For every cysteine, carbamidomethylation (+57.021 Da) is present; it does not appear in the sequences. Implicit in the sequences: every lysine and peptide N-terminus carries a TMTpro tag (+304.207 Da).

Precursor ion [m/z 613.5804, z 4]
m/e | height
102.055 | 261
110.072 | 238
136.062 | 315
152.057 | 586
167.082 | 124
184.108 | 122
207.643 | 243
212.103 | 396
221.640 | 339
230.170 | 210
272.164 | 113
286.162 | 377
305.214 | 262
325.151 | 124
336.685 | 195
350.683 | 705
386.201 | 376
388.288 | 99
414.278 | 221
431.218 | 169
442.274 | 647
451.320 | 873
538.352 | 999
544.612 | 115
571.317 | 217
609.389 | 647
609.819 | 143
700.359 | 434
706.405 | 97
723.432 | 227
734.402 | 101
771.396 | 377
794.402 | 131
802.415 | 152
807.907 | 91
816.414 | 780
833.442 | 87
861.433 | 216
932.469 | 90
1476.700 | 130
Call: HEEAPGHRPTTNPNASK (99%)
Mods: only the fixed ones
Mass error: +0.5 ppm
Explained intensity: 74%
Bond coverage: 10 of 16
Taxon: Homo sapiens
Residues whose order the peaks leave open: P5-R8, P9-N12
Fragment assignments:
E immonium: 102.055
H immonium: 110.072
internal NP-CO: 184.108
internal NP: 212.103
b1^2+: 221.640
b2^2+: 286.162
tag ion: 305.214
b3^2+: 350.683
b4^2+: 386.201
a1: 414.278
b1: 442.274
y1: 451.320
y2: 538.352
b12^3+: 544.612
b2: 571.317
y3: 609.389
b8^2+: 609.819
b3: 700.359
y4-NH3: 706.405
y4: 723.432
b4: 771.396
b12-NH3^2+: 807.907
b12^2+: 816.414

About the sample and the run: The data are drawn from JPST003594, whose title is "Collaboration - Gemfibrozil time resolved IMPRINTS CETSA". Species sampled: Homo sapiens. Experimental condition: strain: PC3; fraction: 5. The digesting enzyme was trypsin. Instrument used: Q Exactive. Fragmentation used: HCD.